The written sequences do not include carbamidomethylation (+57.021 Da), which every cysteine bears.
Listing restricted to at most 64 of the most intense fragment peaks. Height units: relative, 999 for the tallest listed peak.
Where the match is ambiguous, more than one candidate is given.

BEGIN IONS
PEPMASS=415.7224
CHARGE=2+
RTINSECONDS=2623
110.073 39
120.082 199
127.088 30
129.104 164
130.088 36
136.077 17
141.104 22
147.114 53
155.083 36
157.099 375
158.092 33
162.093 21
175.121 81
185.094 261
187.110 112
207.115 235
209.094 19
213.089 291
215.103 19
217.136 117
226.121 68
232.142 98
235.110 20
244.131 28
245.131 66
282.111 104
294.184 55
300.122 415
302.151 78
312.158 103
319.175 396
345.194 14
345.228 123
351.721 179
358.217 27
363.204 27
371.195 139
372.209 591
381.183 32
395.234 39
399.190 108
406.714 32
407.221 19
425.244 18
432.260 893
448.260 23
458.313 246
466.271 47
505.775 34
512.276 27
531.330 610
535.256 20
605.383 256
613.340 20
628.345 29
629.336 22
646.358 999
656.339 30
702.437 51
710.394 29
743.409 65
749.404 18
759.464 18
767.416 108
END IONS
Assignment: SPDVLSGR, very high, 99%
Mods: none
Chemical formula: C34H59N11O13
Monoisotopic mass: 829.4294 Da
Cleavages seen: 7 of 7
Residues the ladder does not order: none
Matched peaks:
646.358 → y6
432.260 → y4
531.330 → y5
372.209 → y7^2
300.122 → b3
319.175 → y3
157.099 → a2
213.089 → PD internal
185.094 → b2
371.195 → a4
187.110 → DV-28 internal
399.190 → b4
282.111 → b3-18
312.158 → PDV internal
232.142 → y2
175.121 → y1
302.151 → y3-17
743.409 → y7
158.092 → y1-17
381.183 → b4-18
628.345 → y6-18
363.204 → y7-18^2
512.276 → b5
629.336 → y6-17
215.103 → DV internal
425.244 → PDVL internal

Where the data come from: This one is from Homo sapiens. Fragmentation method: HCD.